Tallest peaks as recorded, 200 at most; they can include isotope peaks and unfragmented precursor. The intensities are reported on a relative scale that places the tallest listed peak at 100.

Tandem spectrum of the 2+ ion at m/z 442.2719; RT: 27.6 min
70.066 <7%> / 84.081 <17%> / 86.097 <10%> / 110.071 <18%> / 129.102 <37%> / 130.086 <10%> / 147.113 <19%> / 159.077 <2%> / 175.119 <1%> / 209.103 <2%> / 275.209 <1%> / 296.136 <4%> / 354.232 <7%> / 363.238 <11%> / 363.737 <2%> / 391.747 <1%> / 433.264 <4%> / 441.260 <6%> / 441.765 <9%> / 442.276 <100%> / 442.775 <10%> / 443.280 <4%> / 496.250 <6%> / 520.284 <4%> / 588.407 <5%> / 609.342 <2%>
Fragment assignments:
147.11 y1
275.21 y2
588.41 y5
363.24 y6^2
391.75 y7^2
159.08 b2
296.14 b3
496.25 b5
609.34 b6
129.10 y1-H2O
130.09 y1-NH3
354.23 y6-H2O^2
433.26 prec-H2O^2
84.08 immonium K-NH3
86.10 immonium L/I
110.07 immonium H
363.74 y6^2 13C
ID: TGHSLIKK
Probability: 0.99
Molecular formula: C39H70N12O11; Calculated mass: 882.5287 Da; Measured neutral mass: 882.529 Da; Residues whose order the peaks leave open: S4-L5

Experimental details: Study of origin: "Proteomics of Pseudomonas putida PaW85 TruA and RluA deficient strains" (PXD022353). Sample: Pseudomonas putida KT2440. Recorded for this sample: strain: PaW85 (KT2440 isogenic); material: whole cells; genotype: truA deletion; medium: M9 glucose + casamino acids; time: mid-log phase. Digest: trypsin. The mass spectrometer used for acquisition was LTQ Orbitrap XL.